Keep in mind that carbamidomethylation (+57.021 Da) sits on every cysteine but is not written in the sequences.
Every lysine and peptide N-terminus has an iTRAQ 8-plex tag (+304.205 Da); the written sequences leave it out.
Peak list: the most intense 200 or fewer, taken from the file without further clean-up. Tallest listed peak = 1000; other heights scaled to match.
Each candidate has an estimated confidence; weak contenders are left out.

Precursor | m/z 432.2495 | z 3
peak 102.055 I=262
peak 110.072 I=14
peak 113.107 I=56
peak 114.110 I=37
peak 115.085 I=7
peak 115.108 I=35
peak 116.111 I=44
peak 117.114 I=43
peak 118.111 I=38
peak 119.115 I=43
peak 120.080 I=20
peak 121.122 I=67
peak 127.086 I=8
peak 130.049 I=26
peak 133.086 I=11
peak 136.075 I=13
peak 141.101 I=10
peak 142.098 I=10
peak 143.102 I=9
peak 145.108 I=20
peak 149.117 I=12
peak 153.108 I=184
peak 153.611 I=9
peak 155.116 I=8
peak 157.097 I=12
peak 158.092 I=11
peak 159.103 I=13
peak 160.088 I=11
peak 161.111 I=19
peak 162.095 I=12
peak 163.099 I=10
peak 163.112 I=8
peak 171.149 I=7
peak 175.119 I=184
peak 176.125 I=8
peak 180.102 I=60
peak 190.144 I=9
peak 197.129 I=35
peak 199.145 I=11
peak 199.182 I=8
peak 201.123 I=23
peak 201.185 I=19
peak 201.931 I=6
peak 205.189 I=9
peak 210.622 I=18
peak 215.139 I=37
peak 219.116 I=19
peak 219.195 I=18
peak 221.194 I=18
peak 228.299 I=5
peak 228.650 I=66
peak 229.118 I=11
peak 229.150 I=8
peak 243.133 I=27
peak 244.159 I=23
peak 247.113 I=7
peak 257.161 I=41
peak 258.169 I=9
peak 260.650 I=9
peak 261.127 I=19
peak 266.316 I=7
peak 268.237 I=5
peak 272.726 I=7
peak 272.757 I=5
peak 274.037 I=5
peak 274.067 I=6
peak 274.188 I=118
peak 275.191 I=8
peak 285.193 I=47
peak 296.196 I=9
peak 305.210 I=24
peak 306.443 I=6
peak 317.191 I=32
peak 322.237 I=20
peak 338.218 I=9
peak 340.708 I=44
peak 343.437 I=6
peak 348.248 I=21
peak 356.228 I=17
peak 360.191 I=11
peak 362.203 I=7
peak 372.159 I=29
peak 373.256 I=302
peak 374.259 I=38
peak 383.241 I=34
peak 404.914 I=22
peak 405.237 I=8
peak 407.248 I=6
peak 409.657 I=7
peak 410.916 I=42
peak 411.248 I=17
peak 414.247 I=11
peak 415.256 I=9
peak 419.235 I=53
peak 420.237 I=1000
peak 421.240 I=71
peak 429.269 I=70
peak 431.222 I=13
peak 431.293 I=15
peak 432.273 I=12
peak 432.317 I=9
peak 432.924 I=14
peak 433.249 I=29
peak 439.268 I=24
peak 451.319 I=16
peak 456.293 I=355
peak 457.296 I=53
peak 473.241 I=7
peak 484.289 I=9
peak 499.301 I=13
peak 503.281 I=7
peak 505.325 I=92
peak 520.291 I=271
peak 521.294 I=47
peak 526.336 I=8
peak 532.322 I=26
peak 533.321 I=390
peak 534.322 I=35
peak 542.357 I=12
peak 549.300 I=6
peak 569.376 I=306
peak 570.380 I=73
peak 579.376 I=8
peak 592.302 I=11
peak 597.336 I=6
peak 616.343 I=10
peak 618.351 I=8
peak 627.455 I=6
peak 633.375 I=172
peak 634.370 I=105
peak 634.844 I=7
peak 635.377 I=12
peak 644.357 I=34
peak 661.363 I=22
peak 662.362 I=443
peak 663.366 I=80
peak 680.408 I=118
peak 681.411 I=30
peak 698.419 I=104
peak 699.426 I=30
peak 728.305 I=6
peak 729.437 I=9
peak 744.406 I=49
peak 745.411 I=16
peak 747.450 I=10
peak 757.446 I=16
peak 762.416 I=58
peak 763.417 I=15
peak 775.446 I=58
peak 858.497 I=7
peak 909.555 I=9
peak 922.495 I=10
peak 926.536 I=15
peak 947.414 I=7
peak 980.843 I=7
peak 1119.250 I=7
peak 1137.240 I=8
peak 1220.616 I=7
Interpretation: DLELM[+15.9949]VVR
Assignment confidence: 99%
Close rivals: none found
Modifications: oxidation on M5 | Molecular formula: C49[13C]7H99N14[15N]O17S | Residues the ladder does not order: none
Annotated peaks: 102.055 (Imm-E); 113.107 (reporter ion); 114.110 (reporter ion); 115.108 (reporter ion); 116.111 (reporter ion); 117.114 (reporter ion); 118.111 (reporter ion); 119.115 (reporter ion); 121.122 (reporter ion); 158.092 (y1-17); 171.149 (VV-28 internal); 175.119 (y1); 199.145 (VV internal); 215.139 (LE-28 internal); 219.116 (M[+15.9949]V-28 internal); 228.650 (y4-64^2); 229.150 (y4-64^2 isotope); 243.133 (LE internal); 247.113 (M[+15.9949]V internal); 257.161 (y2-17); 260.650 (y4^2); 261.127 (LM[+15.9949] internal); 274.188 (y2); 275.191 (y2 isotope); 285.193 (y5-64^2); 305.210 (tag ion); 317.191 (y5^2); 356.228 (y3-17); 373.256 (y3); 374.259 (y3 isotope); 410.916 (precursor-64^3); 411.248 (precursor-64^3 isotope); 420.237 (b1); 421.240 (b1 isotope); 456.293 (y4-64); 457.296 (y4-64 isotope); 505.325 (a2); 520.291 (y4); 521.294 (y4 isotope); 533.321 (b2); 534.322 (b2 isotope); 569.376 (y5-64); 570.380 (y5-64 isotope); 616.343 (y5-17); 633.375 (y5); 634.370 (a3); 635.377 (a3 isotope); 644.357 (b3-18); 662.362 (b3); 663.366 (b3 isotope); 698.419 (y6-64); 699.426 (y6-64 isotope); 744.406 (y6-18); 745.411 (y6-18 isotope); 747.450 (a4); 757.446 (b4-18); 762.416 (y6); 763.417 (y6 isotope); 775.446 (b4); 922.495 (b5)

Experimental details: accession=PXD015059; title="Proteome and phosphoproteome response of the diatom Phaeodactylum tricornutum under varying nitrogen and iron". Organism: Phaeodactylum tricornutum. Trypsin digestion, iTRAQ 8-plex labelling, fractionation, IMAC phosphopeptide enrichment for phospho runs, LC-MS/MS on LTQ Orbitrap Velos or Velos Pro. Sample conditions: material: cells. The proteins were cleaved with trypsin. The data come from LTQ Orbitrap Velos.